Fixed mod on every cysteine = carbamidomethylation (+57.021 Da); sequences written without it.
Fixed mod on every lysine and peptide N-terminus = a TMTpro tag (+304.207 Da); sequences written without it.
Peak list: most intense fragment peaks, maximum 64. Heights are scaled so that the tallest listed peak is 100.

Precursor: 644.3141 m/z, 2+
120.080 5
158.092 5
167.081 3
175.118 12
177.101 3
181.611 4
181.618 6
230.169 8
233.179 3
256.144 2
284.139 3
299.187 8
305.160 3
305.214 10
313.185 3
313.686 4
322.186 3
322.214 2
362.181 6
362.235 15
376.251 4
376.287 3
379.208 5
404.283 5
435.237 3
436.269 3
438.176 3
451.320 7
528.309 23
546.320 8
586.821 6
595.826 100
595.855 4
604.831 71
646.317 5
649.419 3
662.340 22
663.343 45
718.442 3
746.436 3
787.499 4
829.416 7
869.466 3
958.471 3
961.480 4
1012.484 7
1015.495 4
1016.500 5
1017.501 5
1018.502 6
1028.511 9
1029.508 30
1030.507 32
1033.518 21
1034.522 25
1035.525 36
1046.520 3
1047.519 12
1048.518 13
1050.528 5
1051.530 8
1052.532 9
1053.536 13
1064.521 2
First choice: GPS(ph)PWGFR
Assignment confidence: 90%
Mods: phosphorylation on S3
Calculated monoisotopic mass: 1286.6134 Da
Cleavages seen: 5 of 7
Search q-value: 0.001
Source protein: PDZ and LIM domain protein 4 (PDLIM4, P50479)
Species: Homo sapiens
Neutral mass: 1286.614 Da
Assigned peaks: 120.080 -> imm(F) | 158.092 -> y1-NH3 | 175.118 -> y1 | 305.160 -> y2-NH3 | 305.214 -> tag ion | 322.186 -> y2 | 362.181 -> y3-NH3 | 362.235 -> b1 | 379.208 -> y3 | 528.309 -> b3-H3PO4 | 662.340 -> y5

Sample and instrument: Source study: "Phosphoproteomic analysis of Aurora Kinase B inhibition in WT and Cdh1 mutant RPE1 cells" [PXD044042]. Material from Homo sapiens was analysed. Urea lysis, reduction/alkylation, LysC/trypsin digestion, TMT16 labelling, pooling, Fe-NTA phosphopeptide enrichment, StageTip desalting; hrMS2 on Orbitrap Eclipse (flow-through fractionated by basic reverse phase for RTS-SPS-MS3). Recorded for this sample: strain: RPE1; material: cells; tmt mix: wild type and Cdh1 mutant, barasertib and untreated. Protein digestion was performed with trypsin. The spectra come from Orbitrap Eclipse, and fragmentation was by HCD.